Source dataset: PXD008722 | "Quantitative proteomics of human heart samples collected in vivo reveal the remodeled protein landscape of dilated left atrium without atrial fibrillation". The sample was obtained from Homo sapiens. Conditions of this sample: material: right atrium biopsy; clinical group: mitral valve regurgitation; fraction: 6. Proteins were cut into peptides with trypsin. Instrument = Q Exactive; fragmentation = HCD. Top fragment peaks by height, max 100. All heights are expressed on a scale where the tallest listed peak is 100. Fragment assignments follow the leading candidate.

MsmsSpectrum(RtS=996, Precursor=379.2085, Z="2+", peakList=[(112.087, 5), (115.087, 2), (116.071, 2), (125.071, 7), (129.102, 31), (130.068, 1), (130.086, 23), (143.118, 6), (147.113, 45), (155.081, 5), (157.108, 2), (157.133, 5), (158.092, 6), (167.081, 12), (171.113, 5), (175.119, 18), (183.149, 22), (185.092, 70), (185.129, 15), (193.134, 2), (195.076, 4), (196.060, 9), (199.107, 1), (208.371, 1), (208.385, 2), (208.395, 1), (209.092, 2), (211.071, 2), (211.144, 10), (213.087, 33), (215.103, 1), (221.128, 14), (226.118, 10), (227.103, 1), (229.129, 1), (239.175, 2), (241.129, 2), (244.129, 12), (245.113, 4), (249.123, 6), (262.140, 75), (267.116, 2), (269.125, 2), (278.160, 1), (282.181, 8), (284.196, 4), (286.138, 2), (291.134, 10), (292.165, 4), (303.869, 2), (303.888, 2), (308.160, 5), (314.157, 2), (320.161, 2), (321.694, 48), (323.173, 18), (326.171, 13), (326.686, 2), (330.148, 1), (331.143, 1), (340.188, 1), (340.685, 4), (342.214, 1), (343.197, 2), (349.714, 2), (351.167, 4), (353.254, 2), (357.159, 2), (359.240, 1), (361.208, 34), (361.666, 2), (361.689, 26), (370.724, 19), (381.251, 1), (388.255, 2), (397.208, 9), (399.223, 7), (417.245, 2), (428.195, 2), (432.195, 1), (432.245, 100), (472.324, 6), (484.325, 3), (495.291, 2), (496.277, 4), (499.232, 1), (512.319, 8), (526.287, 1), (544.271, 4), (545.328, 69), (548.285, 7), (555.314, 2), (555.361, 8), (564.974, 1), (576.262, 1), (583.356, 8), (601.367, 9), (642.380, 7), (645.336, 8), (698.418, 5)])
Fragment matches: y1-H2O at 129.102, y1-NH3 at 130.086, AV-CO internal at 143.118, y1 at 147.113, LA-CO internal at 157.133, AV internal at 171.113, PL-CO internal at 183.149, a2 at 185.092, LA internal at 185.129, b2-H2O at 195.076, PL internal at 211.144, b2 at 213.087, VD internal at 215.103, y2-H2O at 244.129, y2-NH3 at 245.113, y2 at 262.140, PLA internal at 282.181, LAV internal at 284.196, AVD internal at 286.138, b3-H2O at 308.160, y6 2+ at 321.694, b3 at 326.171, y3-H2O at 343.197, y3 at 361.208, PLAV internal at 381.251, b4 at 397.208, LAVD internal at 399.223, y4 at 432.245, b5 at 496.277, y5 at 545.328, y6 at 642.380
Candidate: DPLAVDK [very high, 99%]
Modifications: none; Molecular formula: C33H56N8O12; Theoretical neutral mass: 756.4018 Da; Error: +0.9 ppm; Share of listed intensity explained: 68%; Bond coverage: 6 of 6; Protein match: Protein S100-A10 (S100A10, P60903); Neutral mass: 756.402 Da; Order taken from the database: none